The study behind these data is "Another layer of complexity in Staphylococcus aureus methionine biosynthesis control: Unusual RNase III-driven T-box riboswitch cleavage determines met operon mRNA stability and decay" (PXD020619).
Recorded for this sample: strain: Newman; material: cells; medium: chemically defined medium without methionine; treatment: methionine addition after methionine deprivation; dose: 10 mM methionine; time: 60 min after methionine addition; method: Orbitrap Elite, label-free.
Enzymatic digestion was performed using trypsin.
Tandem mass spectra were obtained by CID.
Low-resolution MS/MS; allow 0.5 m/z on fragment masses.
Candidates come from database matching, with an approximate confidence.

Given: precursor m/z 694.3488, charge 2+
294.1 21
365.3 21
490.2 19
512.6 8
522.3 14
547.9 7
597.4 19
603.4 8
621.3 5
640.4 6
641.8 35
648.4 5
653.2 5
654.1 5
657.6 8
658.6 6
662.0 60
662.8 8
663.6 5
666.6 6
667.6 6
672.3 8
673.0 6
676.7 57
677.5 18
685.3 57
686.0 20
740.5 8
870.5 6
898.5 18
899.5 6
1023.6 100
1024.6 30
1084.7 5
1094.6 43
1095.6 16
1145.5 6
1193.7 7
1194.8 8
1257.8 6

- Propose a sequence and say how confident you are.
    GHVAPGEHLPSMR: high, 99%

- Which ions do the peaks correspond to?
  m/z 1023.6: y(9)
m/z 685.3: prec-18^2
m/z 1094.6: y(10)
m/z 1024.6: y(9) isotope
m/z 365.3: b(4)
m/z 294.1: b(3)
m/z 490.2: y(4)
m/z 597.4: y(11)^2
m/z 898.5: b(9)
m/z 1095.6: y(10) isotope
m/z 512.6: y(9)^2
m/z 740.5: y(6)
m/z 603.4: y(5)
m/z 1193.7: y(11)
m/z 547.9: y(10)^2
m/z 870.5: a(9)
m/z 899.5: b(9) isotope
m/z 648.4: b(7)

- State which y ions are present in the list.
  y4, y5, y6, y9, y10 and y11.